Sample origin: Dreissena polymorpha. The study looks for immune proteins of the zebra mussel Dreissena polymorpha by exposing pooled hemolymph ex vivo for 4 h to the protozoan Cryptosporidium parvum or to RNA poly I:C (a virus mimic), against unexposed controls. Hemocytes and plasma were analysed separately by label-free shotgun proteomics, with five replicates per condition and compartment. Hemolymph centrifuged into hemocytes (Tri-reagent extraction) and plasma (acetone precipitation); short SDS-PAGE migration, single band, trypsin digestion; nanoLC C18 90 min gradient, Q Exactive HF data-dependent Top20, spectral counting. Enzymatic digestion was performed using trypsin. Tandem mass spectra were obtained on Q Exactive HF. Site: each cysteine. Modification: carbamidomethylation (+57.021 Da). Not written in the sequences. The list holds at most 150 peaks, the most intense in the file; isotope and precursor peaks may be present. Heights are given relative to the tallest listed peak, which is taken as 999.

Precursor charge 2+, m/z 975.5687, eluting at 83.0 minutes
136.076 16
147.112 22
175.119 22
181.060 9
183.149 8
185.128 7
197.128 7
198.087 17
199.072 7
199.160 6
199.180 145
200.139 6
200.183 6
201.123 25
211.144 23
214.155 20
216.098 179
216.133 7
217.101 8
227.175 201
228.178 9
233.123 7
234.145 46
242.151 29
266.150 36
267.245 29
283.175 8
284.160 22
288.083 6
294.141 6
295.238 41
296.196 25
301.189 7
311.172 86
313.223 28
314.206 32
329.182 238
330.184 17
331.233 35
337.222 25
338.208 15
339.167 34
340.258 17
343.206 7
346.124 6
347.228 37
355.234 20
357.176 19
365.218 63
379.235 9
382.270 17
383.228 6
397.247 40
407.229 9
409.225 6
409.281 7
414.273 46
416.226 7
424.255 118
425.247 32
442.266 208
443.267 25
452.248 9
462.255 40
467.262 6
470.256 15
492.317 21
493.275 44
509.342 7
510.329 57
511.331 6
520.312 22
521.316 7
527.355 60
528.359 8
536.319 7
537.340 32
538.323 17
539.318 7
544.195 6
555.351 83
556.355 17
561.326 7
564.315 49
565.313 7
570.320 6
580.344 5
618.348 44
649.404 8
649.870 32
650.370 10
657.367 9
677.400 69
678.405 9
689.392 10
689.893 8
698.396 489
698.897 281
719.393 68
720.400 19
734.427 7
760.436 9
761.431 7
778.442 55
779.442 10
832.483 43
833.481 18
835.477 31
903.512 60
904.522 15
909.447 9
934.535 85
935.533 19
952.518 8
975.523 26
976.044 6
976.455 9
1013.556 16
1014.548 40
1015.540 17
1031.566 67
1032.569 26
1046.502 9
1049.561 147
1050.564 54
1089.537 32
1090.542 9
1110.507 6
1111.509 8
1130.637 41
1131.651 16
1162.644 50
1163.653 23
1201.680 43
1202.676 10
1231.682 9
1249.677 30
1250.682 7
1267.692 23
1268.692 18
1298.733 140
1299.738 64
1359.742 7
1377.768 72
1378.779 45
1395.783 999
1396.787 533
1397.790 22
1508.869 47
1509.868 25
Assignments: 147.112 y1 +K; 234.145 y2 +S; 347.228 y3 +L; 462.255 y4 +D; 561.326 y5 +V; 618.348 y6 +G; 719.393 y7 +T; 832.483 y8 +L; 903.512 y9 +A; 1031.566 y10 +Q; 1130.637 y11 +V; 1201.680 y12 +A; 1298.733 y13 +P; 649.870 y13++; 1395.783 y14 +P; 698.396 y14++; 1508.869 y15 +L; 227.175 b2 +LL; 314.206 b3 +S; 442.266 b4 +Q; 555.351 b5 +L; 216.133 y2-H2O; 1013.556 y10-H2O; 1014.548 y10-NH3; 1377.768 y14-H2O; 689.392 y14-H2O++; 296.196 b3-H2O; 424.255 b4-H2O; 537.340 b5-H2O; 538.323 b5-NH3; 199.180 a2; 414.273 a4; 527.355 a5; 183.149 int(LP-CO); 185.128 int(AL); 198.087 int(SQ-H2O); 201.123 int(LS); 211.144 int(LP); 214.155 int(QL-CO); 216.098 int(SQ); 242.151 int(QL); 266.150 int(PPA); 311.172 int(LSQ-H2O); 329.182 int(LSQ); 365.218 int(PPAV); 379.235 int(LPPA); 467.262 int(PAVQA); 493.275 int(PPAVQ); 564.315 int(PPAVQA); 580.344 int(PAVQAL); 200.183 a2 isotope; 217.101 int(SQ) isotope; 228.178 b2 isotope; 330.184 int(LSQ) isotope; 443.267 b4 isotope; 528.359 a5 isotope; 556.355 b5 isotope; 565.313 int(PPAVQA) isotope; 650.370 y13++ isotope; 689.893 y14-H2O++ isotope; 698.897 y14++ isotope; 720.400 y7 isotope; 833.481 y8 isotope; 904.522 y9 isotope; 1032.569 y10 isotope; 1202.676 y12 isotope; 1299.738 y13 isotope; 1378.779 y14-H2O isotope; 1396.787 y14 isotope; 1397.790 y14 2nd isotope; 1509.868 y15 isotope
Possible sequences:
1. LLSQLPPAVQALTGVDLSK (confident, 99%)
Calculated monoisotopic mass: 1949.1197 Da; Precursor error: +1.6 ppm; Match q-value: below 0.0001; Protein: Band 7 domain-containing protein (DPMN_008457, A0A9D4RZP2); Location: 396-414; Neutral mass: 1949.123 Da; Order not fixed by the main ion series: none